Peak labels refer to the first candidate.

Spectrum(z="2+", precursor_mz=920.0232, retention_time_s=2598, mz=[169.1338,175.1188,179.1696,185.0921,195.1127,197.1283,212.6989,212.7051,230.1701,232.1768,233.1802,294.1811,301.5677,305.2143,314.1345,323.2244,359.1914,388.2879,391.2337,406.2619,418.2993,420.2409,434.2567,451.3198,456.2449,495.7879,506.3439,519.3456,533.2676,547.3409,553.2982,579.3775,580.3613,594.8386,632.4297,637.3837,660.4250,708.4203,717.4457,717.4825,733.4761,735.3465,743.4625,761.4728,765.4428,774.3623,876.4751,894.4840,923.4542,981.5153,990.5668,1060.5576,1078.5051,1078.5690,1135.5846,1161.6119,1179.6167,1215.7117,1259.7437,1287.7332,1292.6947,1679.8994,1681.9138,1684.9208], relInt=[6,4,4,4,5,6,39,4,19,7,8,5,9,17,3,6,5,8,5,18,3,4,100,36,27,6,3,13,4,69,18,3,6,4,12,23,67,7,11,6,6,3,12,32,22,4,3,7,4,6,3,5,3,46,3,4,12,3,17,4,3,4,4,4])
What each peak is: 185.0921 = PS internal, 305.2143 = tag ion, 314.1345 = PSE internal, 406.2619 = a1, 434.2567 = b1, 451.3198 = y1, 519.3456 = a2, 547.3409 = b2, 580.3613 = y2, 632.4297 = a3, 637.3837 = y3, 660.4250 = b3, 708.4203 = y4, 733.4761 = a4, 743.4625 = b4-H2O, 761.4728 = b4, 765.4428 = y5, 876.4751 = y6-H2O, 894.4840 = y6, 981.5153 = y7, 1060.5576 = y8-H2O, 1078.5690 = y8, 1161.6119 = y9-H2O, 1179.6167 = y9, 1292.6947 = y10
Sequence: (+304.21)-ELLTPSEGAGEK(+304.21)
How sure: 0.99
Modifications: a TMTpro tag on the N-terminus and a TMTpro tag on K12 | Bonds covered: 11 of 11 | Taxon: Rattus norvegicus | Precursor neutral mass: 1838.032 Da | Stretches of unproven order: none

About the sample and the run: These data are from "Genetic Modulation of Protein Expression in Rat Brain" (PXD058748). The sample material stems from Rattus norvegicus. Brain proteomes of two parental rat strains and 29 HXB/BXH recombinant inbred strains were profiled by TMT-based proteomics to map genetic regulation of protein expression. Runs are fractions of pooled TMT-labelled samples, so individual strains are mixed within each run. Conditions of this sample: material: whole brain. Digestion: trypsin. Acquisition details: instrument Orbitrap Fusion, fragmentation HCD.